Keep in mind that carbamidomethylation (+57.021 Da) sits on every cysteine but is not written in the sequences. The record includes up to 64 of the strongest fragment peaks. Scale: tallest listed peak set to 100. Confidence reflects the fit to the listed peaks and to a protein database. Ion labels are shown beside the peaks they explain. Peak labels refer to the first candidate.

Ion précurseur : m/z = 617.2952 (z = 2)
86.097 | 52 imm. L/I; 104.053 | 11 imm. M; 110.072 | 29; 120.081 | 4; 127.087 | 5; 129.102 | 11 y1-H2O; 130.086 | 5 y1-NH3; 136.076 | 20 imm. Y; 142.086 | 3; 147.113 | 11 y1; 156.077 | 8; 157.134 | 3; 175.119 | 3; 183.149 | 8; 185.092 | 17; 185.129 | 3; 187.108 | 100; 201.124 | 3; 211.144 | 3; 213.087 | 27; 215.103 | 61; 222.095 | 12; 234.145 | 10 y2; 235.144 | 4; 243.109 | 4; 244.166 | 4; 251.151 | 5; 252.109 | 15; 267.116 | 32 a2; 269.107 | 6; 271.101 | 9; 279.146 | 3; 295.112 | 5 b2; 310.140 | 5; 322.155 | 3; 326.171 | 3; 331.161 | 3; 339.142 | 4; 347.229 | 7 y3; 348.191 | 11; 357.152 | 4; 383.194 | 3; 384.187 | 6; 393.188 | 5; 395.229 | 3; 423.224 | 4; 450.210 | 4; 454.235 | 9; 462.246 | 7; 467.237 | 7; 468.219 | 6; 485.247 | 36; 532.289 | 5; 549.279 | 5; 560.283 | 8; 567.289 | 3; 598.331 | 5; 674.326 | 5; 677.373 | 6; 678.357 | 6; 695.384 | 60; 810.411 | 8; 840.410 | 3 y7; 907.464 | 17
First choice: MYVENSYLSK
Confidence: 0.99
Calculated mass: 1232.5747 Da
Mass error: +0.9 ppm
Matched intensity: 22%
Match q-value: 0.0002
Order not shown by the fragments: M1-Y2, E4-Y7
Probably co-isolated: DVLPDPIHNSK, charge 2, m/z 617.82; its peaks: b2 215.103, y4 485.247, y5 598.331, y6 695.384, y7 810.411, y8 907.464

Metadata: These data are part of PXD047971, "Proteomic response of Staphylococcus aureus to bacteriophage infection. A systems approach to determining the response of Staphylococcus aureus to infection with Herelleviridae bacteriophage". The sample derives from Staphylococcus aureus. Conditions of this sample: strain: SA191REV (sequence type 239); material: cells; medium: LB. Cleaved with trypsin. The spectra were recorded on Q Exactive HF.